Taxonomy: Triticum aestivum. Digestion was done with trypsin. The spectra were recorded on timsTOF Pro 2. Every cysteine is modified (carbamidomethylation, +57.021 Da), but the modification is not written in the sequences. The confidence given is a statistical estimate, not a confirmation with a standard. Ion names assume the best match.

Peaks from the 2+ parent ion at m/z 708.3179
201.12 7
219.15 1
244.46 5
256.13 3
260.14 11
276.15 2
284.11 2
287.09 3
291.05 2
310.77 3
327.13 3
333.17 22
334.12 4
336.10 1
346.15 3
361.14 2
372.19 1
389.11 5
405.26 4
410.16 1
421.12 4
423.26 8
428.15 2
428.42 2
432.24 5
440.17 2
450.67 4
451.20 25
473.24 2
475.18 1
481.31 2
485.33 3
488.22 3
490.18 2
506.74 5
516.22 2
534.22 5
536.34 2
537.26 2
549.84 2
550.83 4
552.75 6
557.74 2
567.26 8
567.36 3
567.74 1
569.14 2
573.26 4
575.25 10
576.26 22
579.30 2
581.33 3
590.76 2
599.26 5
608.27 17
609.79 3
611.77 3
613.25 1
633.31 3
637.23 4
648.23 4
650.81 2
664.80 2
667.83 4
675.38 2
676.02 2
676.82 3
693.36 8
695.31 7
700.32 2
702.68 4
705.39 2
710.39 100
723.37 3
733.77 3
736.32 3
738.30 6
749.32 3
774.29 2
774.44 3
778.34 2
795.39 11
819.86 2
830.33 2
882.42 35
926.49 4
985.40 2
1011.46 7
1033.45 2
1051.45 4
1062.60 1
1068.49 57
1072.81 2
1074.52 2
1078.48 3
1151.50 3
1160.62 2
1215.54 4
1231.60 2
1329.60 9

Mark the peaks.
y2 = 276.15 | y3 = 333.17 | y4 = 432.24 | y5 = 579.30 | y7 = 795.39 | y8 = 882.42 | y9 = 1011.46 | y10 = 1068.49 | y11 = 1215.54 | y11^2 = 608.27 | y12^2 = 664.80 | b2 = 201.12 | b5 = 534.22 | y10-NH3 = 1051.45 | y11-CH4SO^2 = 576.26 | y11-H2O^2 = 599.26 | b5-H2O = 516.22 | internal GESS = 361.14

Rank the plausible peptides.
#1 SLM[+15.9949]GESSEFVGEK (secure)

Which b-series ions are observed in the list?
b2 and b5.